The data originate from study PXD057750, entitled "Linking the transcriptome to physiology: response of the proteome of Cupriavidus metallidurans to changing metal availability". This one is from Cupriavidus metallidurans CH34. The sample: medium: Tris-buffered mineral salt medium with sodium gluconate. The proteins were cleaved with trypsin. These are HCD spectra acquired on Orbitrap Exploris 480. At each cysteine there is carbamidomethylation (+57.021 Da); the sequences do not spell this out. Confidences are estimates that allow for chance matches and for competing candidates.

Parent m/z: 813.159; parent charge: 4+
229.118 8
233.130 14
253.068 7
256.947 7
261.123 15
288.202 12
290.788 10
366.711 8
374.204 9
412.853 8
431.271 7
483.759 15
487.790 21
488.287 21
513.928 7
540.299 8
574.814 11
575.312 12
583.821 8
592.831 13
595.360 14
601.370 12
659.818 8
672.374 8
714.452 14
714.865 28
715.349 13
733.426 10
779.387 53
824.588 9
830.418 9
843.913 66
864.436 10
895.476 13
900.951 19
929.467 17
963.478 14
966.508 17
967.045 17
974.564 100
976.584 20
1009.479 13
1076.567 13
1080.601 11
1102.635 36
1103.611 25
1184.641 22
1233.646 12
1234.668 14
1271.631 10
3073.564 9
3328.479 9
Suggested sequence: LREPVHYALSFDEEIGCMGAPYLLAELR
Estimated confidence: very high
Formula: C146H225N37O43S2
Monoisotopic mass: 3248.5998 Da
Intensity explained: 60%
Bonds covered: 16 of 27
Organism: Cupriavidus metallidurans
Precursor neutral mass: 3248.607 Da
Residues the ladder does not order: L1-V5, F11-D12, I15-C17, G19-A20, P21-Y22, A25-E26, L27-R28
Fragment matches: 233.130 int. PY-CO | 261.123 int. PY | 288.202 y2 | 366.711 b6(2+) | 374.204 int. PYL | 483.759 b8(2+) | 487.790 y8(2+) | 488.287 y4 | 540.299 b9(2+) | 574.814 b10-H2O(2+) | 575.312 b10-NH3(2+) | 583.821 b10(2+) | 595.360 b5 | 601.370 y5 | 714.452 y6 | 714.865 b12(2+) | 779.387 b13(2+) | 843.913 b14(2+) | 895.476 b7 | 966.508 b8 | 974.564 y8 | 1102.635 y10 | 1233.646 y11